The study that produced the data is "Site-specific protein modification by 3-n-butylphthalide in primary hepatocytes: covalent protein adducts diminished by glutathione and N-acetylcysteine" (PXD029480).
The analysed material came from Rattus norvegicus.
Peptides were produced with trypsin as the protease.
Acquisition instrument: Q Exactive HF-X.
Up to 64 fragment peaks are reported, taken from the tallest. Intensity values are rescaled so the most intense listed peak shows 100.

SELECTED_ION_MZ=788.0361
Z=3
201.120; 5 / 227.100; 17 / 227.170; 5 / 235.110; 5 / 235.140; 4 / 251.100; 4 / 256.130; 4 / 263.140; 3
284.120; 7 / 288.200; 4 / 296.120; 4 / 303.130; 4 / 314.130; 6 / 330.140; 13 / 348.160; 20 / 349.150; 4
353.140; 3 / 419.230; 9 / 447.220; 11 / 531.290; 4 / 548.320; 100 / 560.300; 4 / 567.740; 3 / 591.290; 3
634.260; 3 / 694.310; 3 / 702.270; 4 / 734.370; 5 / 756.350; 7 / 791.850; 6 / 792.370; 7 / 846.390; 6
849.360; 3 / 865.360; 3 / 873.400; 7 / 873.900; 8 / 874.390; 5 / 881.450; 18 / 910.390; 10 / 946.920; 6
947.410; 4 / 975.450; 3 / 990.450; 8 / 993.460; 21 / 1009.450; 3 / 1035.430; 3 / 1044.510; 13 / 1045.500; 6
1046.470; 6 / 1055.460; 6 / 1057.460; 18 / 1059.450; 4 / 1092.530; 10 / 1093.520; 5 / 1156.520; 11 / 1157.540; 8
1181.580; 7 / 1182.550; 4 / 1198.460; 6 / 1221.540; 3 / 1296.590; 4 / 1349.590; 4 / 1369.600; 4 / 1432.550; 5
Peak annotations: 288.200 (y2), 531.290 (y4-NH3), 548.320 (y4), 591.290 (y9^2+), 734.370 (y6), 756.350 (y12^2+), 873.400 (y14^2+), 873.900 (y14^2+ iso1), 881.450 (y7), 946.920 (y15^2+), 947.410 (b17-H2O^2+), 990.450 (y16^2+), 1044.510 (y8), 1046.470 (y17-NH3^2+), 1181.580 (y9), 1296.590 (y10)
Best hit: VGPESFYATNDHYFADPYLR
Match confidence: high, 90%
Molecular formula: C110H148N26O33; Mass error: +6.9 ppm; Intensity explained: 40%; Protein's organism: Rattus norvegicus; Observed mass: 2361.086 Da; Specificity: one end was not made by the enzyme; Residues the ladder does not order: V1-E4, Y7-A8, T9-N10, A15-D16, P17-Y18, L19-R20